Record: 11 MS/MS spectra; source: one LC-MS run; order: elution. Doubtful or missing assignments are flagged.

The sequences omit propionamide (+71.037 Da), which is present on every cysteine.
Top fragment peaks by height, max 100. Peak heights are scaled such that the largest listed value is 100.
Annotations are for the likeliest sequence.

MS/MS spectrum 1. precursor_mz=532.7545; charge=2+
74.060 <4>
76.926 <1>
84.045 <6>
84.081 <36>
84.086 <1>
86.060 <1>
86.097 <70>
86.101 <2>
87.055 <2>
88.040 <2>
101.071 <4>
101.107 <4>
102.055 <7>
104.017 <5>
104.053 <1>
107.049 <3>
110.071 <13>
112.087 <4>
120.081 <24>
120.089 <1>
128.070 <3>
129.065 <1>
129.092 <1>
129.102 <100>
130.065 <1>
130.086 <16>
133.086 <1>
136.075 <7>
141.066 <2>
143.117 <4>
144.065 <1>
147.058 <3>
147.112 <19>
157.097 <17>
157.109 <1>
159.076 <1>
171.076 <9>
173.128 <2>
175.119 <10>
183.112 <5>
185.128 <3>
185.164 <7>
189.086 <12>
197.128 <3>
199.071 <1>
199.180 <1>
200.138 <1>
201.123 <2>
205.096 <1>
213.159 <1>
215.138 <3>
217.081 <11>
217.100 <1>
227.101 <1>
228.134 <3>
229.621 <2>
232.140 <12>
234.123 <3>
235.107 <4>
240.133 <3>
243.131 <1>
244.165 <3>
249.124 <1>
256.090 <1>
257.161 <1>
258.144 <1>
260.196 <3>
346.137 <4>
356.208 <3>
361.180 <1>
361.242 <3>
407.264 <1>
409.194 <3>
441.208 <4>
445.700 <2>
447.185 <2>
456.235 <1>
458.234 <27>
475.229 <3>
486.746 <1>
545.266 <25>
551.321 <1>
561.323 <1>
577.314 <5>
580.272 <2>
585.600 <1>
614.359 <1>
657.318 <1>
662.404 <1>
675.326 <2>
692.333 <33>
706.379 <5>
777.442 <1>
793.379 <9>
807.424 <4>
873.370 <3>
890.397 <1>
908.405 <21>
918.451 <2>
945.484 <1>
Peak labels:
  74.060 immonium T
  84.045 immonium E-18
  102.055 immonium E
  112.087 immonium R-17
  120.081 immonium F
  129.102 a2
  157.097 b2
  157.109 y1-18
  175.119 y1
  189.086 internal-N[Deamidated]T-28
  199.071 internal-N[Deamidated]T-18
  217.081 internal-N[Deamidated]T
  227.101 internal-PE
  232.140 y2
  235.107 internal-FS
  249.124 internal-TF
  361.180 y3
  441.208 y4-17
  445.700 y8-18^2+
  458.234 y4
  545.266 y5
  692.333 y6
  793.379 y7
  908.405 y8
Match: GVN[Deamidated]TFSPEGR
Certainty: 99%

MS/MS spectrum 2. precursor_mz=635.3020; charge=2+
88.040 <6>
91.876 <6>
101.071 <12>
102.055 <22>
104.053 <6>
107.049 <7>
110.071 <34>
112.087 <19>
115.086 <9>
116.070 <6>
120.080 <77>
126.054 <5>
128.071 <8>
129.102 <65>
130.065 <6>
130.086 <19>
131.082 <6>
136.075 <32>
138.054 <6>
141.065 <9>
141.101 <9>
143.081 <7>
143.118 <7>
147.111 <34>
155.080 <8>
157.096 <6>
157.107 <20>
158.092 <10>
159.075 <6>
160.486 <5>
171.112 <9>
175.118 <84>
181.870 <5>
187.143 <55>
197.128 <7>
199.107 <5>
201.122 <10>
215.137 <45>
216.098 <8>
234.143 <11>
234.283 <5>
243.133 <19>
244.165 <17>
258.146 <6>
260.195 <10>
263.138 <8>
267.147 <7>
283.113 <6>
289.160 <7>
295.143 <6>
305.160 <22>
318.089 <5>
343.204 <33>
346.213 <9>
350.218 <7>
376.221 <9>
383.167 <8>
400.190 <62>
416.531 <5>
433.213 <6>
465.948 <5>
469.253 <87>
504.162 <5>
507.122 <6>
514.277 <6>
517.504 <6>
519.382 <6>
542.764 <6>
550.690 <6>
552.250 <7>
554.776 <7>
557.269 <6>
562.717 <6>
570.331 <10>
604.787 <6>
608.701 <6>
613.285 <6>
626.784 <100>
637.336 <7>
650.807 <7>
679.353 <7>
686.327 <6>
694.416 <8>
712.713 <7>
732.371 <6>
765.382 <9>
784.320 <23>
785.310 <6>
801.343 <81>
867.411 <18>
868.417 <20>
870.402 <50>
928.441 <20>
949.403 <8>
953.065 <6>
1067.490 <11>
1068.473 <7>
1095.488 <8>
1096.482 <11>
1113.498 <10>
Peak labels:
  88.040 immonium D
  101.071 immonium Q
  112.087 immonium R-17
  120.080 immonium F
  157.107 y1-18
  158.092 y1-17
  175.118 y1
  267.147 internal-FF-28
  295.143 internal-FF
  305.160 y2-17
  383.167 b3-17
  400.190 b3
  469.253 y3
  626.784 precursor-17^2+
  686.327 b6
  784.320 b7-17
  801.343 b7
  870.402 y7
  1067.490 a9
  1095.488 b9
  1096.482 y9-17
  1113.498 y9
Match: RQN[Deamidated]GQTDFFR
Certainty: 95%

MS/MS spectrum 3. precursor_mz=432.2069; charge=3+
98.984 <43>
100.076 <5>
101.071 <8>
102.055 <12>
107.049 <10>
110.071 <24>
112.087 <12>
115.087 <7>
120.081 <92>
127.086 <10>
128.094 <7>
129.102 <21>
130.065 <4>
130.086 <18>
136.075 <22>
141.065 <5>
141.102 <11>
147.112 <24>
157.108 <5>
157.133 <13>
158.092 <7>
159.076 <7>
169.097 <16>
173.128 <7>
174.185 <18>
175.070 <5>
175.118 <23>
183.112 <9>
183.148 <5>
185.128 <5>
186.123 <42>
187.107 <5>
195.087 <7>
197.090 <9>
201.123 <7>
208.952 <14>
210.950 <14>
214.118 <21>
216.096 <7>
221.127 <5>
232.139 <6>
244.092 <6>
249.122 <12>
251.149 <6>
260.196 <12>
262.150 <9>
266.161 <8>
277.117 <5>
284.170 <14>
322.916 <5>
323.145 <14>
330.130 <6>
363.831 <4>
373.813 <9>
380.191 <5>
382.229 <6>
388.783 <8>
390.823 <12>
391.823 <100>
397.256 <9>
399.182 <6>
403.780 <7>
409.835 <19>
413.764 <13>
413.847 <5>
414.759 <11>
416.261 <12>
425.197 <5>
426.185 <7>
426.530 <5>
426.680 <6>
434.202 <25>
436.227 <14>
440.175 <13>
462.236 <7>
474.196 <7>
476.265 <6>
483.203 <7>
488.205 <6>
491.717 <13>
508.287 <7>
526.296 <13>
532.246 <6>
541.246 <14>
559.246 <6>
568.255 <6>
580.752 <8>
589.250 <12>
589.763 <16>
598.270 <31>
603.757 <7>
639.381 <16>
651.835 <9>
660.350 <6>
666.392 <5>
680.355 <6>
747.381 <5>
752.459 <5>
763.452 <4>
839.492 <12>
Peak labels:
  112.087 immonium R-17
  157.108 y1-18
  158.092 y1-17
  175.118 y1
  186.123 a2
  197.090 b2-17
  214.118 b2
  232.139 y2
  399.182 y12^3+
  416.261 y4
  425.197 y9-18^2+
  426.530 precursor-17^3+
  434.202 y9^2+
  483.203 y10-17^2+
  491.717 y10^2+
  532.246 y11-18^2+
  541.246 y11^2+
  598.270 y12^2+
Match: VNVDAVGGEALGR, carrying a calcium ion in place of two protons (+37.947 Da) at an undetermined site
Certainty: 90%

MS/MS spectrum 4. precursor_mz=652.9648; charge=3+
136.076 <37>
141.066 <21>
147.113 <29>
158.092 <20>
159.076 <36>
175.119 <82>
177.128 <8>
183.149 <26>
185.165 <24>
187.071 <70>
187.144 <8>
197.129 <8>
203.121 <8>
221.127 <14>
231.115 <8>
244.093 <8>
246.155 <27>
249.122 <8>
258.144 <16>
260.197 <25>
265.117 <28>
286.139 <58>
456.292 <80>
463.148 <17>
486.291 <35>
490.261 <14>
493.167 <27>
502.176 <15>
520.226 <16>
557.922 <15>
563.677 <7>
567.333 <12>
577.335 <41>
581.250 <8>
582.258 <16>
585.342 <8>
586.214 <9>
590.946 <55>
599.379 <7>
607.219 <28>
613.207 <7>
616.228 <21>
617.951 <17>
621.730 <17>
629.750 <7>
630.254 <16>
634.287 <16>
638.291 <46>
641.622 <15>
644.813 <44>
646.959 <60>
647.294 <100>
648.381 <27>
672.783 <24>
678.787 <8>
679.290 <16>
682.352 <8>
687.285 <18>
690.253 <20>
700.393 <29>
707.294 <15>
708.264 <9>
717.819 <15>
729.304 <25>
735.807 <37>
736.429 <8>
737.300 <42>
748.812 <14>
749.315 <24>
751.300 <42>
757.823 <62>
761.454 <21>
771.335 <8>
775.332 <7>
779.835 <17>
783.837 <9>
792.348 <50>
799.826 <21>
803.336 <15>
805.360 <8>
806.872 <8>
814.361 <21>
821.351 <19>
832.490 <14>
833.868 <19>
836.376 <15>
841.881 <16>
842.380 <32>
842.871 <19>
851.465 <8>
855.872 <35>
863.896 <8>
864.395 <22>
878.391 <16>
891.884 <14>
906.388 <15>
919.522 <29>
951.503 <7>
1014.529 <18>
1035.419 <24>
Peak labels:
  136.076 immonium Y
  158.092 y1-17
  159.076 a2
  175.119 y1
  187.071 b2
  246.155 y2
  258.144 a3
  286.139 b3
  456.292 y4
  557.922 y14^3+
  590.946 y15^3+
  646.959 precursor-18^3+
  647.294 precursor-17^3+
  678.787 y11^2+
  729.304 y12^2+
  779.835 y13^2+
  836.376 y14^2+
Match: GEVITTYCPANNEPIAR + a calcium ion in place of two protons (+37.947 Da) (site open)
Certainty: 90%

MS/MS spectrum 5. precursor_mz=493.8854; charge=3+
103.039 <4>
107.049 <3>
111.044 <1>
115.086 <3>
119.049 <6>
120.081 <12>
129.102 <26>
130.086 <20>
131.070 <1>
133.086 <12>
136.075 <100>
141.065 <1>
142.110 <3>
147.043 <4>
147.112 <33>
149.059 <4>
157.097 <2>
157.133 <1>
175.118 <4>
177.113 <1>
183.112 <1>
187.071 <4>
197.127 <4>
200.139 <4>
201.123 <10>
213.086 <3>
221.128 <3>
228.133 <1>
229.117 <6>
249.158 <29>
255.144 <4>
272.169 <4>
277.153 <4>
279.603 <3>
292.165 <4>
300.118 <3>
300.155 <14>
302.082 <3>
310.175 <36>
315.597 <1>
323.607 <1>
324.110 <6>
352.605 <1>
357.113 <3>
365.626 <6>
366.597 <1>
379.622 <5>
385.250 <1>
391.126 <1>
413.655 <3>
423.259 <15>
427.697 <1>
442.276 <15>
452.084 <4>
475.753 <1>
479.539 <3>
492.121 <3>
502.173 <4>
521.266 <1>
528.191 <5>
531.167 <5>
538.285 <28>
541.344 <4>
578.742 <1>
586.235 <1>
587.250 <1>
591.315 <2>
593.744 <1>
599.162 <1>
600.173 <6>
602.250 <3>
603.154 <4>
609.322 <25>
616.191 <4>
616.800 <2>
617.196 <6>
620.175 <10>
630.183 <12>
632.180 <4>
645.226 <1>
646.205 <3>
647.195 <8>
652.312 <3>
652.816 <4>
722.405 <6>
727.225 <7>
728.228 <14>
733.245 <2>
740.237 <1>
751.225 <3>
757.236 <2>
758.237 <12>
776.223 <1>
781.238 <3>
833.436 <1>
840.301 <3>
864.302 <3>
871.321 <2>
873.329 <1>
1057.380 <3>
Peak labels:
  120.081 immonium F
  136.075 immonium Y
  175.118 y1
  221.128 a2
  255.144 y2-17
  272.169 y2
  385.250 y3
  442.276 y4
  541.344 y5
  647.195 b5
  776.223 b6
  833.436 y7
Match: TFNMDEYVGLPR plus a potassium ion in place of a proton (+37.956 Da), site not determined
Certainty: 65%
Runners-up: another sequence or form - 35%

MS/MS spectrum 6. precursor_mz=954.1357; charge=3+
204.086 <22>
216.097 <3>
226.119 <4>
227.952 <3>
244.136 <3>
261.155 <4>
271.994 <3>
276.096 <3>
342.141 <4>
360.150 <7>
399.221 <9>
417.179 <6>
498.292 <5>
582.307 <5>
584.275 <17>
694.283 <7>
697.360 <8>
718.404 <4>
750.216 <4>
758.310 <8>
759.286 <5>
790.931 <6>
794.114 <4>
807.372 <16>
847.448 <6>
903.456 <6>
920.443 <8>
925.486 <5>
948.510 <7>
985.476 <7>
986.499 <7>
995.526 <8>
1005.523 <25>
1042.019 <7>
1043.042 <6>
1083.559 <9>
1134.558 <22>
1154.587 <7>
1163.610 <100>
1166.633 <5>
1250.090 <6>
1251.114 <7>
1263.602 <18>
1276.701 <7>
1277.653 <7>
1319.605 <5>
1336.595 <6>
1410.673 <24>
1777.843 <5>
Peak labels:
  216.097 internal-NT
  261.155 y2
  342.141 b4-18
  360.150 b4
  417.179 internal-CEL
  582.307 y11^2+
  584.275 y5
  697.360 y6
  758.310 b7-18
  759.286 b7-17
  847.448 y15^2+
  903.456 y16-17^2+
  985.476 y17^2+
  995.526 y9
  1042.019 y18^2+
  1154.587 y20-17^2+
  1163.610 y11
  1276.701 y12
Match: GSNTCELIFEDCKIPAANILGHENK via the M+2 peak
Certainty: 90%

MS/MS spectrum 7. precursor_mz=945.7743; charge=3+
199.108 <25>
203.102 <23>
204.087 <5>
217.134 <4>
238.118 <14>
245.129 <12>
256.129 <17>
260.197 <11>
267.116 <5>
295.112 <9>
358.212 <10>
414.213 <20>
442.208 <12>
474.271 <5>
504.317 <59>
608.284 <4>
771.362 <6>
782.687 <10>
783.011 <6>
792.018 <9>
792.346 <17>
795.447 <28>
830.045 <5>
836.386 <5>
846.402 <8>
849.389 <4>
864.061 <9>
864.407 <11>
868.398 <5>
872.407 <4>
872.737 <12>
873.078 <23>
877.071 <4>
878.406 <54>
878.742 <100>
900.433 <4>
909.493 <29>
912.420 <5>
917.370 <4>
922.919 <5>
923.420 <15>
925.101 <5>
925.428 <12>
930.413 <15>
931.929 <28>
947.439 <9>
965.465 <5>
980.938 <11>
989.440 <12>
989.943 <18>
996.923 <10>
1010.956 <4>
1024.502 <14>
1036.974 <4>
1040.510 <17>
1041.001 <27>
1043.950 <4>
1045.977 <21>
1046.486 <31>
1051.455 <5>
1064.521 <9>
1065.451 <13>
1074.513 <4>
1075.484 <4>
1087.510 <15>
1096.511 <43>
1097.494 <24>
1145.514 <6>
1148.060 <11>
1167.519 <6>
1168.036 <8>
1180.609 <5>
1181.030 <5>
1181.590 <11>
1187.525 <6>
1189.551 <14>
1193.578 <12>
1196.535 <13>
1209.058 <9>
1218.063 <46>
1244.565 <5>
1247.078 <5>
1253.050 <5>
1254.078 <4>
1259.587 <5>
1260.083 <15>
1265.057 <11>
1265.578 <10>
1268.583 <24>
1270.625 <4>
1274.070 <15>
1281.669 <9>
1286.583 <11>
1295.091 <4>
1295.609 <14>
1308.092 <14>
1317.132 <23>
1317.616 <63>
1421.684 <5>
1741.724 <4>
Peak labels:
  203.102 b2
  238.118 internal-PTG-18
  256.129 internal-PTG
  260.197 y2
  358.212 internal-PFI
  442.208 internal-PTGW
  504.317 y4
  795.447 y7
  878.406 y23^3+
  878.742 y23^3+ isotope
  909.493 y8
  980.938 y17-17^2+
  989.440 y17^2+
  989.943 y17^2+ isotope
  1036.974 y18-18^2+
  1045.977 y18^2+
  1046.486 y18^2+ isotope
  1087.510 y19-18^2+
  1096.511 y19^2+
  1180.609 y11
  1181.030 y20-17^2+
  1189.551 y20^2+
  1209.058 y21-18^2+
  1218.063 y21^2+
  1259.587 y22-18^2+
  1260.083 y22-17^2+
  1268.583 y22^2+
  1281.669 y12
  1308.092 y23-18^2+
Match: TTPTGWTLDQCIQTGVDNPGHPFIK + a calcium ion in place of two protons (+37.947 Da) (site open)
Certainty: 90%

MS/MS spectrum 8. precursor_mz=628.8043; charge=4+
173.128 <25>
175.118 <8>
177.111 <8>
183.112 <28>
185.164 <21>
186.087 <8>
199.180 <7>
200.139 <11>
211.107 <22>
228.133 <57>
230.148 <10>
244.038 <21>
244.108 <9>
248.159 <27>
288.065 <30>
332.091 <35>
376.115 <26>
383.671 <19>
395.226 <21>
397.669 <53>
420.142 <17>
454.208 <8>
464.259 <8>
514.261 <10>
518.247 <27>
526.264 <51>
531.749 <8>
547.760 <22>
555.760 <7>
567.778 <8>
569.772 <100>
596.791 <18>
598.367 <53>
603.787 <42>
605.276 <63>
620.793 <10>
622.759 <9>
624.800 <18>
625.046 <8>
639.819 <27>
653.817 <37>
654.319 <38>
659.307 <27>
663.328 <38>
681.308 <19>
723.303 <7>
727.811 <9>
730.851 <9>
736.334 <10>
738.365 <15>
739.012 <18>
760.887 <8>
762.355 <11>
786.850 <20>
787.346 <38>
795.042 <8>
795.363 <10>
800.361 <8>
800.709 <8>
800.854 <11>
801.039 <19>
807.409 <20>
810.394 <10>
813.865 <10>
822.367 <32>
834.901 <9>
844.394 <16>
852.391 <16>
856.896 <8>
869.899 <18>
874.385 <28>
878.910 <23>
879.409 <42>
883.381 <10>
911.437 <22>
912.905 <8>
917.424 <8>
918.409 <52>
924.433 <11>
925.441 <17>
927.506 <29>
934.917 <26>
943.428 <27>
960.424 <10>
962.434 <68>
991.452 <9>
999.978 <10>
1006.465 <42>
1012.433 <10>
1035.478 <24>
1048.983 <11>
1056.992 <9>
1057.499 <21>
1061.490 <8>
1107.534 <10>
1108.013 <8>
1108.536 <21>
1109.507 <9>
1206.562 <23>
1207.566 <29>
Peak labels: no ion series assigned
Match: unassigned

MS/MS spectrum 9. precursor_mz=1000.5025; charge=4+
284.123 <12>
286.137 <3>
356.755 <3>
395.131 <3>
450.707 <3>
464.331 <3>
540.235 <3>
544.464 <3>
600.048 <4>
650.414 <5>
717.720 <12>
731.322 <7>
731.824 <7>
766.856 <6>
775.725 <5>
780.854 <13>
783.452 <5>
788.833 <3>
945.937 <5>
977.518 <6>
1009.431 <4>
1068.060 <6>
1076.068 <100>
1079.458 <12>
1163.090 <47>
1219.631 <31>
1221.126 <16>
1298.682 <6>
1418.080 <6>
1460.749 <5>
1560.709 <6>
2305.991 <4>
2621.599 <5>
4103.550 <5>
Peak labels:
  284.123 b3
  286.137 internal-DLG
  540.235 b11^2+
  717.720 y18^3+
  731.322 b15^2+
  731.824 b15^2+ isotope
  775.725 y19^3+
  780.854 b16^2+
  1076.068 y18^2+
  1079.458 b11
  1163.090 y19^2+
  1219.631 y20^2+
  1560.709 b16
Match: APDAGGCLHADPDLGVLCPTGCQLQEALLQQERPIR via the M+1 peak
Certainty: 60%
Runners-up: another sequence or form - 40%

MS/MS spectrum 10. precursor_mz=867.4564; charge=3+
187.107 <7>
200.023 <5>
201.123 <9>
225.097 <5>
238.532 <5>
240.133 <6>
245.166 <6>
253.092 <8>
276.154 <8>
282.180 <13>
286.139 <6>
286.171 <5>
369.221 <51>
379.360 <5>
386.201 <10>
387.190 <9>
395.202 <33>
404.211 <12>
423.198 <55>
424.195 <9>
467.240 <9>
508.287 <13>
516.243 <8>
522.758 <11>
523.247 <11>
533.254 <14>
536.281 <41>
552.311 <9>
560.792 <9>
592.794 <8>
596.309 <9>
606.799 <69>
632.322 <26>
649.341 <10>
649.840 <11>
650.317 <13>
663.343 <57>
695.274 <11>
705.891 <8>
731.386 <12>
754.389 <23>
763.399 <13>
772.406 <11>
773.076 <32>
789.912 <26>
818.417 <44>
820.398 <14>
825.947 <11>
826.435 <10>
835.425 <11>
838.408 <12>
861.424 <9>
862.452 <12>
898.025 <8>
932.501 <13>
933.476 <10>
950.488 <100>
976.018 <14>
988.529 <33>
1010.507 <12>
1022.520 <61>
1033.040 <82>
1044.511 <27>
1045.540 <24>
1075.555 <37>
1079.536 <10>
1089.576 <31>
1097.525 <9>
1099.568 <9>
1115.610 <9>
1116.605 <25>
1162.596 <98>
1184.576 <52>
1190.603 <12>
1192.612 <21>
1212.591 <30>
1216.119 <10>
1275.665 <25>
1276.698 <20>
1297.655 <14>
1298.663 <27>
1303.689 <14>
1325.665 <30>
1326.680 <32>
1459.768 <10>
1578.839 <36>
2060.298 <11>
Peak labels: no ion series assigned
Match: no reliable match

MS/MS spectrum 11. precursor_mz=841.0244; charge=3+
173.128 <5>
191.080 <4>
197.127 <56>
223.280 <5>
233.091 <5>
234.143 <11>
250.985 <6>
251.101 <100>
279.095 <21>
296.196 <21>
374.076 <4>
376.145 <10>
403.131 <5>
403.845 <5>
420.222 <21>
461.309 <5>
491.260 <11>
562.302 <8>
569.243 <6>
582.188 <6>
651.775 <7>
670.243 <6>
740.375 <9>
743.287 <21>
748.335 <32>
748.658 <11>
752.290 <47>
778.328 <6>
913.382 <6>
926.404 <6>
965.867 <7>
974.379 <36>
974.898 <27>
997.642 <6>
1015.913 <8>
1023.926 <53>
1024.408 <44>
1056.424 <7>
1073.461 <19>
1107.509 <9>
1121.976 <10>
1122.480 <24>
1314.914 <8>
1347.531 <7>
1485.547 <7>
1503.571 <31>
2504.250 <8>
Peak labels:
  197.127 internal-PV
  234.143 y2
  251.101 a2
  279.095 b2
  296.196 internal-PVV
  376.145 b3
  420.222 y3
  491.260 y4
  562.302 y5
  743.287 y12-18^2+
  752.290 y12^2+
  965.867 y16-17^2+
  974.379 y16^2+
  1023.926 y17^2+
  1073.461 y18^2+
  1121.976 y19^2+
  1122.480 y19^2+ isotope
  1485.547 y12-18
  1503.571 y12
Match: DYPVVSIEDPFDQDDWAAWSK with a potassium ion in place of a proton (+37.956 Da) (unlocalised)
Certainty: 40%
Runners-up: another sequence or form - 60%

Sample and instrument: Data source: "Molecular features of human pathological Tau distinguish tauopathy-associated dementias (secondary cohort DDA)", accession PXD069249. Biological source: Homo sapiens. Pathological Tau was isolated from post-mortem brain tissue of people with different tauopathies to find disease-specific molecular features. This subset compares progressive supranuclear palsy, corticobasal degeneration and Pick's disease in one brain region (Brodmann area 39). The sample: material: brain tissue, Brodmann area 39; extract: sarkosyl-insoluble fraction; clinical group: Pick's disease. Protease for the digest: trypsin. The fragmentation method was HCD, and the measurements were made on Q Exactive HF.